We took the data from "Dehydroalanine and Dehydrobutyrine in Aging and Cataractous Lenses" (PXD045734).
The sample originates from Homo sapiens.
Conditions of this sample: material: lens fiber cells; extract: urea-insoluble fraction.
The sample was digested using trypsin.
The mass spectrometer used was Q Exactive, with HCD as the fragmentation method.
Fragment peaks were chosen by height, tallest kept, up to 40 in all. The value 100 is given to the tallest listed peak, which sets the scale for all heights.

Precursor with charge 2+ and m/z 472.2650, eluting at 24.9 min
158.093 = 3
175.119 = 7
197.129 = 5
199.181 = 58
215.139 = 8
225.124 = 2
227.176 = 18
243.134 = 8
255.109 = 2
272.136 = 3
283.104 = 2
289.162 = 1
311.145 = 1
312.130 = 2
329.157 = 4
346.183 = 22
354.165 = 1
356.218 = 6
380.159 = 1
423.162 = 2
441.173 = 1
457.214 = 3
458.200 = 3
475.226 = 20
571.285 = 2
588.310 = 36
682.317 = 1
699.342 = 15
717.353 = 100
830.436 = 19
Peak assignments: 175.119 [y1] | 289.162 [y2] | 346.183 [y3] | 475.226 [y4] | 588.310 [y5] | 717.353 [y6] | 830.436 [y7] | 227.176 [b2] | 356.218 [b3] | 158.093 [y1-NH3] | 272.136 [y2-NH3] | 329.157 [y3-NH3] | 457.214 [y4-H2O] | 458.200 [y4-NH3] | 571.285 [y5-NH3] | 699.342 [y6-H2O] | 199.181 [a2] | 215.139 [int(IE-CO)] | 225.124 [int(IE-H2O)] | 243.134 [int(IE)]
Proposed sequence: IIEIEGNR
Confidence in the match: near certain, 99%
Lower-ranked matches: none
Molecular formula: C40H70N12O14 | Theoretical neutral mass: 942.5134 Da | Bond coverage: 7 of 7 | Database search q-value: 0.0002 | Protein match: Filensin (BFSP1, Q12934) | Position in protein: 312-319 | Protein's organism: Homo sapiens | Neutral mass: 942.515 Da | Order taken from the database: none